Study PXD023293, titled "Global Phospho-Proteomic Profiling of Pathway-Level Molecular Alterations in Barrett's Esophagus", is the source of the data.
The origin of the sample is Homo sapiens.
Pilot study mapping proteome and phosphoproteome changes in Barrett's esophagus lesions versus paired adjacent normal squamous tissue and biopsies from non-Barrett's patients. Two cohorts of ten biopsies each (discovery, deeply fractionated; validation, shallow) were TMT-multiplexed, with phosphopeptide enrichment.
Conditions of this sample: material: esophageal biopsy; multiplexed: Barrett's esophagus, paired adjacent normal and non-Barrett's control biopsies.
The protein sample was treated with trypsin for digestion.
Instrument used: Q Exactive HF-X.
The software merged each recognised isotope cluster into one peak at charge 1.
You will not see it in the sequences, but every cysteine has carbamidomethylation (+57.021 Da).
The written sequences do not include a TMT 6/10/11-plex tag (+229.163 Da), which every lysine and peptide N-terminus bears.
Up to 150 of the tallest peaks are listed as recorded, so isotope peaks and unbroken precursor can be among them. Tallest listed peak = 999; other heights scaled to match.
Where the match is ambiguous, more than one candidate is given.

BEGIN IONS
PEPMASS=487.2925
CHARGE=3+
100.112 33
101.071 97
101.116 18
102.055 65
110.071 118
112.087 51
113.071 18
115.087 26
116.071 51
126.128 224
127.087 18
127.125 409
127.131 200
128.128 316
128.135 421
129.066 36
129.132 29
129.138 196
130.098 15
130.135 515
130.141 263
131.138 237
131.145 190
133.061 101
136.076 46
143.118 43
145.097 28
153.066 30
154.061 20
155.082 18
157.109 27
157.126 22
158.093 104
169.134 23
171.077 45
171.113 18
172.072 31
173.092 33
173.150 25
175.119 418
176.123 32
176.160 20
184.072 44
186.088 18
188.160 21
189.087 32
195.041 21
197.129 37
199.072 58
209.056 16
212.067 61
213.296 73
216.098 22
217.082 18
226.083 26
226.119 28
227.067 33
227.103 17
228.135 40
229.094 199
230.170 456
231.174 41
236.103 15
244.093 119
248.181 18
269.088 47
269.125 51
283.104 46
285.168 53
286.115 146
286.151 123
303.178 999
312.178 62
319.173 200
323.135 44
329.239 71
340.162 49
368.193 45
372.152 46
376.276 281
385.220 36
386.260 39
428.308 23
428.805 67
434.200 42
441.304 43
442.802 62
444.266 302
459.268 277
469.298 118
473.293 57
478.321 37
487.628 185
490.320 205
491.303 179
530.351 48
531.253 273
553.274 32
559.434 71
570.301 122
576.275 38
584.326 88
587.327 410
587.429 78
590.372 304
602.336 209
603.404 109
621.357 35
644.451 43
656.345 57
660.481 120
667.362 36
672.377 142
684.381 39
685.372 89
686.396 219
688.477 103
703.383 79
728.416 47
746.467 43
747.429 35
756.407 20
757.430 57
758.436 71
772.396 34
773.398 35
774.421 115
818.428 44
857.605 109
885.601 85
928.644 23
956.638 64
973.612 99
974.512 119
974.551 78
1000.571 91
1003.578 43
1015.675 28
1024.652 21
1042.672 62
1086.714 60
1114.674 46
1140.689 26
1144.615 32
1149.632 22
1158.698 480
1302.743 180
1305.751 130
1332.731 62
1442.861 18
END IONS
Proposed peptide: KTPVASDQR
Match confidence: confident
Modifications: only the fixed ones
Calculated mass: 1458.8560 Da
Mass error: -0.2 ppm
Precursor neutral mass: 1458.856 Da
Labelled peaks:
101.071,imm(Q)
112.087,imm(R-NH3)
126.128,reporter ion
127.125,reporter ion
127.131,reporter ion
128.128,reporter ion
128.135,reporter ion
129.132,reporter ion
129.138,reporter ion
130.135,reporter ion
130.141,reporter ion
131.138,reporter ion
131.145,reporter ion
157.109,y(1)-H2O
158.093,y(1)-NH3
175.119,y(1)
176.123,y(1) isotope
230.170,intact tag
231.174,intact tag isotope
285.168,y(2)-H2O
286.151,y(2)-NH3
303.178,y(2)
442.802,b(4)^2+
478.321,b(5)^2+
559.434,a(1)
576.275,y(5)
587.429,b(1)
660.481,a(2)
688.477,b(2)
772.396,y(7)
1024.652,b(6)-H2O
1042.672,b(6)